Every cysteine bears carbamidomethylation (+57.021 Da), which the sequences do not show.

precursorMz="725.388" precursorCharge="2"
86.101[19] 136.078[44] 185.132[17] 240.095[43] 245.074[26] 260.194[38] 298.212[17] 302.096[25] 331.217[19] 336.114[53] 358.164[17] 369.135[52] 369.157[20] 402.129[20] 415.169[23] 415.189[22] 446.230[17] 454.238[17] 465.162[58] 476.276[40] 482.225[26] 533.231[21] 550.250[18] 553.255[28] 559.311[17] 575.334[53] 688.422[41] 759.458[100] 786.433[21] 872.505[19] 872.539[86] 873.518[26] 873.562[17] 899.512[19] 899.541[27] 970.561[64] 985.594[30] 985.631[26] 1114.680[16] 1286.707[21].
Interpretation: YGDEIIAIVTDLK [0.99]
Molecular formula: C66H108N14O22
Theoretical neutral mass: 1448.7763 Da
Bonds covered: 9 of 12
Measured neutral mass: 1448.761 Da
Fragment annotation:
86.101[19][?] 136.078[44][imm(Y)] 185.132[17][?] 240.095[43][?] 245.074[26][int. DE] 260.194[38][y(2)] 298.212[17][int. IIA] 302.096[25][int. GDE] 331.217[19][?] 336.114[53][b(3)] 358.164[17][?] 369.135[52][?] 369.157[20][?] 402.129[20][?] 415.169[23][?] 415.189[22][?] 446.230[17][?] 454.238[17][?] 465.162[58][b(4)] 476.276[40][y(4)] 482.225[26][?] 533.231[21][?] 550.250[18][?] 553.255[28][?] 559.311[17][?] 575.334[53][y(5)] 688.422[41][y(6)] 759.458[100][y(7)] 786.433[21][?] 872.505[19][?] 872.539[86][y(8)] 873.518[26][?] 873.562[17][?] 899.512[19][?] 899.541[27][?] 970.561[64][?] 985.594[30][?] 985.631[26][y(9)] 1114.680[16][y(10)] 1286.707[21][y(12)].

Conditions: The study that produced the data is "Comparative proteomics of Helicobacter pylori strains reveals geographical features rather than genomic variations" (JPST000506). Sample conditions: organism: Helicobacter pylori. Protein cleavage by trypsin.